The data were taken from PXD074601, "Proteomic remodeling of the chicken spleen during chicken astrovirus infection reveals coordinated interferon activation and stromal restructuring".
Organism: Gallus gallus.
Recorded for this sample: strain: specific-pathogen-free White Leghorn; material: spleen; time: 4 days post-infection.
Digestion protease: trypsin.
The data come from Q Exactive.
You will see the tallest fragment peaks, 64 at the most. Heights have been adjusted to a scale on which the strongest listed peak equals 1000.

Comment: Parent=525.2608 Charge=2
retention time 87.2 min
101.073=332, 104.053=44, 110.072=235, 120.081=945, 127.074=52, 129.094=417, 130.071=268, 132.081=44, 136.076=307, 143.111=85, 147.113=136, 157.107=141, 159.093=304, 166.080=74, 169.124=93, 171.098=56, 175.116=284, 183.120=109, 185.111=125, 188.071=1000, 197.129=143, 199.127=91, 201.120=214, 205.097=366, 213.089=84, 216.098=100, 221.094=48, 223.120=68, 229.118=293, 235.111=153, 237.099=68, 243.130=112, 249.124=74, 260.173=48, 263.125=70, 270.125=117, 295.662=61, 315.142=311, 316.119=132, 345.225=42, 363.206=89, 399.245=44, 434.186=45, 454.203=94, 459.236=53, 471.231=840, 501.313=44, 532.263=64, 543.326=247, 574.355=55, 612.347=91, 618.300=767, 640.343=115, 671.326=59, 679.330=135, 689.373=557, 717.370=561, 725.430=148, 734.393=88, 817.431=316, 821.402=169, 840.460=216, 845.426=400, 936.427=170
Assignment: IDAAFNWGR
Certainty: 0.99
PTMs: none
Formula: C48H68N14O13
Monoisotopic mass: 1048.5090 Da
Precursor error: -1.9 ppm
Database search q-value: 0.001
Source protein: 72 kDa type IV collagenase (MMP2, Q90611)
Organism: Gallus gallus
Measured neutral mass: 1048.507 Da
Explained peaks: 120.081 Imm-F, 159.093 Imm-W, 229.118 b2, 175.116 y1, 201.120 a2, 936.427 y8, 821.402 y7, 157.107 y1-H2O, 679.330 y5, 532.263 y4